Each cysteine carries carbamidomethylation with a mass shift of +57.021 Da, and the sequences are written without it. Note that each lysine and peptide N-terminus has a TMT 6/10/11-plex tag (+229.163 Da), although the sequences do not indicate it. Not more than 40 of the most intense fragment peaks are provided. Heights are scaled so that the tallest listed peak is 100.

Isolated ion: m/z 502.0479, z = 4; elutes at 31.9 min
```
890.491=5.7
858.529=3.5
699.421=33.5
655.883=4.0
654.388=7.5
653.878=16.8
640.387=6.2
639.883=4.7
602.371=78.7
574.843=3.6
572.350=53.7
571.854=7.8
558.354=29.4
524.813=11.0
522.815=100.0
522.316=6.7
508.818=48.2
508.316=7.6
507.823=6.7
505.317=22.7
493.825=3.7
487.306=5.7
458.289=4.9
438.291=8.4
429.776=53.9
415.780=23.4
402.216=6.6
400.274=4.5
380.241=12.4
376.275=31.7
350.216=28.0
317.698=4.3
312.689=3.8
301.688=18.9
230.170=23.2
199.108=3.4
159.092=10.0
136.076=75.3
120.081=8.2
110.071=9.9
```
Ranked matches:
#1 GDKVWVYPPEK | firm, 99%
Chemical formula: C87[13C]12H152N17[15N]3O23; Calculated mass: 2004.1653 Da; Mass error: -1.4 ppm; Intensity explained: 72%; From protein: Hemopexin (HPX, P02790); Precursor neutral mass: 2004.162 Da; Residues whose order the peaks leave open: G1-D2
Identified fragments: 522.815 b5++; 602.371 y3; 136.076 Y immonium; 429.776 b4++; 572.350 b6++; 699.421 y4; 376.275 y1; 350.216 y4++; 230.170 whole tag; 505.317 y2; 301.688 y3++; 653.878 b7++; 380.241 b3++; 159.092 W immonium; 402.216 b2; 487.306 y2-H2O

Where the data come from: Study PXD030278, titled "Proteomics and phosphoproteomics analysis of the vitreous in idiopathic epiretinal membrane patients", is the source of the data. This one is from Homo sapiens. The sample: material: vitreous humor. The digest was prepared with trypsin. Measured on Orbitrap Exploris 480 (HCD).